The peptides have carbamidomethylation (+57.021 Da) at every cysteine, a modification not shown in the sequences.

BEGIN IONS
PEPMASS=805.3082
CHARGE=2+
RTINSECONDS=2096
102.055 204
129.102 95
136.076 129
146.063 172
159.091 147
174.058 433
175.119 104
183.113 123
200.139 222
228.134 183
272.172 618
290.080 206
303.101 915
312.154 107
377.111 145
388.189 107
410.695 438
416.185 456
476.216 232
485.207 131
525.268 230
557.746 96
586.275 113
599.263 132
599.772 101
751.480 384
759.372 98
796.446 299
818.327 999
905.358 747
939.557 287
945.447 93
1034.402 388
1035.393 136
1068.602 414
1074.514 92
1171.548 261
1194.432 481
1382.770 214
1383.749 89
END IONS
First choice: (ac)-MELCESPCCEPR
Match confidence: confident, 99%
Formula: C62H100N18O24S4
Calculated mass: 1608.6041 Da
Intensity explained: 55%
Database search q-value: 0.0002
Source protein: Alveolin domain containing intermediate filament IMC14 (BN1205_073840, V4YVB5)
Position in protein: 1-12
Measured neutral mass: 1608.602 Da
Residues whose order the peaks leave open: P7-E10
Annotated peaks: imm. E (102.055); a1 (146.063); b1 (174.058); y1 (175.119); y2 (272.172); internal-CE (290.080); b2 (303.101); internal-CES (377.111); a3 (388.189); b3 (416.185); y6 (818.327); y7 (905.358); y8 (1034.402); y9 (1194.432)
Apparently also in the isolation window: QVSNIESTPLGLVPR/2 at m/z 805.45, with b2 (228.134); y7 (751.480); y9 (939.557); y10 (1068.602); y13 (1382.770)

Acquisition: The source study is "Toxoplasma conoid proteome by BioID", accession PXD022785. Taxon: Toxoplasma gondii RH. Sample details: strain: RH Δku80 TATi; material: tachyzoites; treatment: biotin; dose: 150 µM; time: 24 h; medium: ED1 medium in human foreskin fibroblasts; extract: streptavidin pulldown. Digestion of the proteins employed trypsin. Spectrometer: Q Exactive.